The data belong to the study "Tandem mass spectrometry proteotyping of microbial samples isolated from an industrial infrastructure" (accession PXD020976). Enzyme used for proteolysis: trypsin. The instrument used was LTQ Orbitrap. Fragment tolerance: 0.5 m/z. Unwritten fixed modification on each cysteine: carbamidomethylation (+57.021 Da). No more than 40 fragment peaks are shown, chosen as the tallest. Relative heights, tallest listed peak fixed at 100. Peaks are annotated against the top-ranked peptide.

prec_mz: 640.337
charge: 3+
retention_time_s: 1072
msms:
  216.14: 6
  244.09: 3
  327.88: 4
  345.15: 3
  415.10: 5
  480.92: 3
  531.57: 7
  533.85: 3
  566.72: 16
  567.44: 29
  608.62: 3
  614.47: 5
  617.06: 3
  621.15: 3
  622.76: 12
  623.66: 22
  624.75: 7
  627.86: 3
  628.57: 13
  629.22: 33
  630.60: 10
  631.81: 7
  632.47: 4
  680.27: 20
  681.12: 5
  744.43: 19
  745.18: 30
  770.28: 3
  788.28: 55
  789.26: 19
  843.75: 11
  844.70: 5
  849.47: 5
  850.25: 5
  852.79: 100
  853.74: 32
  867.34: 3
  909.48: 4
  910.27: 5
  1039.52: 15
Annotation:
531.57 y10^2
566.72 y11^2
623.66 y12^2
680.27 y13^2
744.43 y14^2
788.28 y15^2
852.79 y16^2
909.48 y17^2
345.15 b3
614.47 y12-18^2
415.10 b4-17
770.28 b7-17
843.75 b16^2 or y16-18^2
Proposed sequence: TNESELLATIDKEGALSK, probability 99%
Formula: C81H139N21O32; Calculated mass: 1917.9895 Da; Intensity explained: 50%; Bond coverage: 8 of 17; Measured neutral mass: 1917.989 Da; Order taken from the database: T9-K18